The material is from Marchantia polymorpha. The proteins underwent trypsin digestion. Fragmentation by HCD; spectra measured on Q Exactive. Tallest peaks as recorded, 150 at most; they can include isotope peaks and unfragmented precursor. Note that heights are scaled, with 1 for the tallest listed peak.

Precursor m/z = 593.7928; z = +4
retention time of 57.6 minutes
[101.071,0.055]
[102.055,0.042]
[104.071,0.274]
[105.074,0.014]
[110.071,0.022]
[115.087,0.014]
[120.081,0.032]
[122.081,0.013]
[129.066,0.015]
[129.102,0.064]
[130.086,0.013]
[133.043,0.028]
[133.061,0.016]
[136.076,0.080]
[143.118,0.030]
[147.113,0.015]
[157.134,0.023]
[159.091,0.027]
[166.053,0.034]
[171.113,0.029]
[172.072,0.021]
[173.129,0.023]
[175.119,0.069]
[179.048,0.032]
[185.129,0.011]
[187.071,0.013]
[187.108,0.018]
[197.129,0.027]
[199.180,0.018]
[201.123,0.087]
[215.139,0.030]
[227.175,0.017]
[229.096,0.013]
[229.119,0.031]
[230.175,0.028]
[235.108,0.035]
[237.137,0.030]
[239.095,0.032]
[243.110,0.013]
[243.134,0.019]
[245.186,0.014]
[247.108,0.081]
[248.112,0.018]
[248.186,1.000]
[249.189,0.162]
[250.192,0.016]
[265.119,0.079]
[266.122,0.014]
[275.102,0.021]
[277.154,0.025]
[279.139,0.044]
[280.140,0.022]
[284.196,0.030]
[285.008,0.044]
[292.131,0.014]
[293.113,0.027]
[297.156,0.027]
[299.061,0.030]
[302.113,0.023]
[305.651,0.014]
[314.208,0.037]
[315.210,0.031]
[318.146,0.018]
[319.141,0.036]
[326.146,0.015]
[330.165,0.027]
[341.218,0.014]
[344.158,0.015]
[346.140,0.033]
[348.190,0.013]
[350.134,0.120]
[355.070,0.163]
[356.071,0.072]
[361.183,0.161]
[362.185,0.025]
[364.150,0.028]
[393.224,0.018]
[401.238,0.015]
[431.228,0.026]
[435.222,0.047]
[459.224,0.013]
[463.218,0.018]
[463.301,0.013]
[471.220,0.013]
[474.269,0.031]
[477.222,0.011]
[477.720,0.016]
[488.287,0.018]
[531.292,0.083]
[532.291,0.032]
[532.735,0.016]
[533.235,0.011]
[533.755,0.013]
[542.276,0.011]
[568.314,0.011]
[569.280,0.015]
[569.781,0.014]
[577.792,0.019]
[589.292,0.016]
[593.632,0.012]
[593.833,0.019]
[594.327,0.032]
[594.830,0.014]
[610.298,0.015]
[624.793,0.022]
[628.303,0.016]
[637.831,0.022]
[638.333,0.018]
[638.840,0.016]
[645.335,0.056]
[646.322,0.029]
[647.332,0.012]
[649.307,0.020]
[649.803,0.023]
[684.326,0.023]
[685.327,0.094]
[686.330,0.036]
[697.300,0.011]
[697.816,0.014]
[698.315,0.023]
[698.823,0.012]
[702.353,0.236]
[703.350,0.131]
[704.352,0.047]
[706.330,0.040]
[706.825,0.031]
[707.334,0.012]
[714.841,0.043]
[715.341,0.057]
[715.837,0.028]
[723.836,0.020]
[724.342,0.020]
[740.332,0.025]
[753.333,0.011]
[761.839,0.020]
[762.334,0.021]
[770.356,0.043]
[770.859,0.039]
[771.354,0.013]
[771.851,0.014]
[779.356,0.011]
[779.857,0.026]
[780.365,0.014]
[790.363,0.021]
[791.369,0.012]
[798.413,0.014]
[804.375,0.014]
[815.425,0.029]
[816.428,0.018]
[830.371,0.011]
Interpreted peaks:
101.07,imm(Q)
102.06,a1
110.07,imm(H)
136.08,imm(Y)
175.12,y1
229.10,int GNG
265.12,a2
266.12,a2 M+1
275.10,b2-H2O
293.11,b2
344.16,y3-NH3
346.14,b3-H2O
348.19,int YAI
361.18,y3
362.19,y3 M+1
364.15,b3
435.22,int YAIS
459.22,b4-H2O
471.22,b8-NH3^2+
474.27,y4
477.22,b12^3+
531.29,y5
532.29,y5 M+1
589.29,parent-H2O^4+
628.30,y6-NH3
645.34,y6
649.31,b11-H2O^2+
649.80,b11-NH3^2+
685.33,y7-NH3
686.33,y7-NH3 M+1
702.35,y7
703.35,y7 M+1
704.35,y7 M+2
706.33,b12-H2O^2+
706.83,b12-H2O^2+ M+1
715.34,b12^2+
715.84,b12^2+ M+1
770.36,b13-H2O^2+
770.86,b13-H2O^2+ M+1
771.35,b13-H2O^2+ M+2
771.85,b13-H2O^2+ M+3
779.36,b13^2+
798.41,y8-NH3
830.37,b7
Call: EYAISHEKLEDNQIGNGLGER, 0.99
Formula: C100H158N30O37
Theoretical neutral mass: 2371.1404 Da
Explained intensity: 32%
Cleavages seen: 11 of 20
Order not shown by the fragments: E1-Y2, I4-E7, K8-N12, G19-E20